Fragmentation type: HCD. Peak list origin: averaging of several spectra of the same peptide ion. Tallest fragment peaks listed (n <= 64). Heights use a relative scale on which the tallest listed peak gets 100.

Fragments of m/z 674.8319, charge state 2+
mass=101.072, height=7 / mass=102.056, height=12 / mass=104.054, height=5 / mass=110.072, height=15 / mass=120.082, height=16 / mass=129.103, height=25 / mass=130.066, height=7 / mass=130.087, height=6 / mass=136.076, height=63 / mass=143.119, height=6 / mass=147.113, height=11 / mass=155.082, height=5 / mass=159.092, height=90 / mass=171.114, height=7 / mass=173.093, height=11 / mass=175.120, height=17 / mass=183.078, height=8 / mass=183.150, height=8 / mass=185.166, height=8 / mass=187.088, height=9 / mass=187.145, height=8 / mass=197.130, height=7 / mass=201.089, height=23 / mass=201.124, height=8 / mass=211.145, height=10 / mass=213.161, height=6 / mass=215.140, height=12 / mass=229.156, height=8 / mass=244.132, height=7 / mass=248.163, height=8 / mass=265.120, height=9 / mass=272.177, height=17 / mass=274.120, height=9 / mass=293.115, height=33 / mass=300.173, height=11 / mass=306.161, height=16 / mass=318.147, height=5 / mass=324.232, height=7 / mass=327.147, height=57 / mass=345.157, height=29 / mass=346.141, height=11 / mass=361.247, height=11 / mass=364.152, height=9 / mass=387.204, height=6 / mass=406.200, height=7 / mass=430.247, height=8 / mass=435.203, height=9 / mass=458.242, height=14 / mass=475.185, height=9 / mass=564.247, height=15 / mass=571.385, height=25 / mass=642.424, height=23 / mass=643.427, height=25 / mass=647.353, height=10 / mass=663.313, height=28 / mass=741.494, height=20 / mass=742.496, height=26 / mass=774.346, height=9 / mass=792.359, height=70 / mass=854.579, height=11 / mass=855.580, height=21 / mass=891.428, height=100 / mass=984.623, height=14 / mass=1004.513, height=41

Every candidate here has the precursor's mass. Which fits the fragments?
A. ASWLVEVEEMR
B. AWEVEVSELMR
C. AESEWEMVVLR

ASWLVEVEEMR (A).

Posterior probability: 0.99
What each peak is: 102.056 = imm. E, 104.054 = imm. M, 159.092 = imm. W, 175.120 = y1, 185.166 = internal LV-CO, 213.161 = internal LV, 272.177 = internal WL-CO, 274.120 = internal SW, 300.173 = internal WL, 306.161 = y2, 327.147 = b3-H2O, 345.157 = b3, 387.204 = internal SWL, 430.247 = a4, 435.203 = y3, 458.242 = b4, 564.247 = y4, 663.313 = y5, 774.346 = y6-H2O, 792.359 = y6, 891.428 = y7, 1004.513 = y8